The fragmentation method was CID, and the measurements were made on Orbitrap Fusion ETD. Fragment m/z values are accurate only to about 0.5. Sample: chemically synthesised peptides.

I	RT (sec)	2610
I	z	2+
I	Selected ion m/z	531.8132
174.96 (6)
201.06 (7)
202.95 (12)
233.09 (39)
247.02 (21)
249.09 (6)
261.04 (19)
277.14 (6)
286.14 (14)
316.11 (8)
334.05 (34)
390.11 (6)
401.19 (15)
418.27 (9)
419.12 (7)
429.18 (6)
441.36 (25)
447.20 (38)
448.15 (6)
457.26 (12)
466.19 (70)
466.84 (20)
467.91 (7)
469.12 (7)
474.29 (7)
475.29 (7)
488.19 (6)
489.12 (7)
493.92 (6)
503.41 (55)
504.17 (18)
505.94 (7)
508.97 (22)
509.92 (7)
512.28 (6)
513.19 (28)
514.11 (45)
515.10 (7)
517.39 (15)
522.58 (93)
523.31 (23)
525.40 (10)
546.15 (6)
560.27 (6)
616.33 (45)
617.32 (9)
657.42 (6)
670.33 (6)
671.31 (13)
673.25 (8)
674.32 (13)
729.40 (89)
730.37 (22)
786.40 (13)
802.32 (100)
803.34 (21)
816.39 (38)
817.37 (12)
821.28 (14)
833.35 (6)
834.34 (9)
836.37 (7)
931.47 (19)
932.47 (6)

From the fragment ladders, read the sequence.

With m/z 531.8132 and charge 2+, the precursor has a neutral mass of 1061.612 Da.

y-ion ladder, read starting at the C-terminus, from H2O plus a proton (19.018):
y2 247.02: +228.00 = maybe D + L/I, or E + V, or M + P, or N + N; order not shown
y3 334.05: +87.03 = S
y4 447.20: +113.15 = L/I
y5 546.15: +98.95 = V
y6 674.32: +128.17 = K/Q
y7 802.32: +128.00 = K/Q
Spacing between the final y ion and MH+: 260.30 = maybe E + M, or F + L/I, or L/I + M(+15.99), or P + Y; order not shown

We read the b series from the N-terminus, starting from a proton (1.007):
b2 261.04: +260.03 = maybe E + M, or F + L/I, or L/I + M(+15.99), or P + Y; order not shown
b ion 616.33: +355.29 = unidentified residues
b ion 729.40: +113.07 = L/I
b ion 816.39: +86.99 = S
b ion 931.47: +115.08 = D
Step from the final b ion to the whole peptide (MH+ - H2O): 113.14 = L/I

Combined: [260.03 Da](K/Q)(K/Q)VLSDL. These steps give only the mass of each gap. L is written for L/I.

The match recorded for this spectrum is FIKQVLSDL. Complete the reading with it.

FI weighs 260.152, for the gap of 260.03.
Its calculated mass is 1061.612 Da, and the precursor gives 1061.612.

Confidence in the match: 99%
Interpreted peaks:
247.02  y2
334.05  y3
447.20  y4
546.15  y5
674.32  y6
802.32  y7
261.04  b2
616.33  b5
729.40  b6
816.39  b7
931.47  b8
466.19  b8^2
316.11  y3-H2O
429.18  y4-H2O
233.09  a2
522.58  prec-H2O^2
448.15  y4 iso1
617.32  b5 iso1
730.37  b6 iso1
803.34  y7 iso1
817.37  b7 iso1
932.47  b8 iso1